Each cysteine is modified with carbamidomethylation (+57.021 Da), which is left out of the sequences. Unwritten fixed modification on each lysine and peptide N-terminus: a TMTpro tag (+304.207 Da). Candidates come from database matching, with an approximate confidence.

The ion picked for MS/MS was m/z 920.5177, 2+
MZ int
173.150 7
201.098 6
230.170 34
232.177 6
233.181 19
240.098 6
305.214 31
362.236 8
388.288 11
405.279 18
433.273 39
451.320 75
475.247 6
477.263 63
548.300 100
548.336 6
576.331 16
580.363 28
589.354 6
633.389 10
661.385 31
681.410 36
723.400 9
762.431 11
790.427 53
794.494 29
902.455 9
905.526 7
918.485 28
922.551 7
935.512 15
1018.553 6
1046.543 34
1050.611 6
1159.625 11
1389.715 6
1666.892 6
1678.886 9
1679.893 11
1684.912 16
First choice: QDLEQQLTEK - near certain
Mods: only the fixed ones | Calculated monoisotopic mass: 1839.0235 Da | Bond coverage: 9 of 9 | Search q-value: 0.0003 | From protein: Golgin subfamily A member 1 (Golga1, A6JEW1) | Residues: 615-624 | Organism: Rattus norvegicus | Measured neutral mass: 1839.021 Da
Fragment ions: 548.300 b2, 451.320 y1, 790.427 b4, 433.273 b1, 681.410 y3, 1046.543 b6, 305.214 tag ion, 661.385 b3, 794.494 y4, 580.363 y2, 918.485 b5, 405.279 a1, 762.431 a4, 1159.625 b7, 633.389 a3, 922.551 y5, 905.526 y5-17, 1050.611 y6, 1389.715 b9, 1018.553 a6

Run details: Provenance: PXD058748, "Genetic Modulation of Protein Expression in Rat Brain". Sample from Rattus norvegicus. The proteins were cleaved with trypsin. The instrument was Orbitrap Fusion, and the fragmentation method was HCD.